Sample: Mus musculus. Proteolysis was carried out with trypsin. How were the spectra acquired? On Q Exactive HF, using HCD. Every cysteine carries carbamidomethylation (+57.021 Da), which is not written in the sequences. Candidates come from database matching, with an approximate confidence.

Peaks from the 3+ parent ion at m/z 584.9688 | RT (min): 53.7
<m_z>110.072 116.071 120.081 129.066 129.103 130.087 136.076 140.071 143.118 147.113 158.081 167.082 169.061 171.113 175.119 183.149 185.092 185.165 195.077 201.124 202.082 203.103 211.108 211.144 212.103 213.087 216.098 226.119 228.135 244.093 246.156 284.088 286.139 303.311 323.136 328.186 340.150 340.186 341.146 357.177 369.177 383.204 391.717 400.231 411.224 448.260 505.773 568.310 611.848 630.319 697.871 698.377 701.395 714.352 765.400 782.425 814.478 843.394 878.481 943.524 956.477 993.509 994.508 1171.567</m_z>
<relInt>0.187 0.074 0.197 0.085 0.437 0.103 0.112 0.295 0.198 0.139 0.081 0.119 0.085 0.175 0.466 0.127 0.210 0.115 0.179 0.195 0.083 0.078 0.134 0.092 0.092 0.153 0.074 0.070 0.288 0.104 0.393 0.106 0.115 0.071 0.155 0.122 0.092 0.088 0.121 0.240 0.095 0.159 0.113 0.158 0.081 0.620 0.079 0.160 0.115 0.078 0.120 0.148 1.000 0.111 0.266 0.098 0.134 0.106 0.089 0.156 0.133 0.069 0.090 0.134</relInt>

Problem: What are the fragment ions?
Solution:
y(7)^2+: 448.260
y(1): 175.119
y(6)-NH3: 765.400
y(3)-NH3: 383.204
y(3): 400.231
b(2)-H2O: 213.087
y(12)^2+ iso1: 698.377
int DLV: 328.186
b(3)-H2O: 341.146
y(12)^2+: 697.871
int GDL: 286.139
y(10)^2+: 611.848
y(6)^2+: 391.717
y(6): 782.425
y(7)-NH3: 878.481
int IPE: 340.186
y(8)^2+: 505.773
a(2): 203.103
y(8)-NH3: 993.509

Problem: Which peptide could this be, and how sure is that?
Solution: ETQGDLVDIPERPQR
Confidence: high

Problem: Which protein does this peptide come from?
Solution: Uncharacterized protein C1orf87 homolog (Gm12695, A2AGB2), residues 405 to 419.

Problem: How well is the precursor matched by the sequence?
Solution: By calculation the m/z is 584.9674, which means an error of +2.5 ppm.

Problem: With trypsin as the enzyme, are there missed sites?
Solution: None present.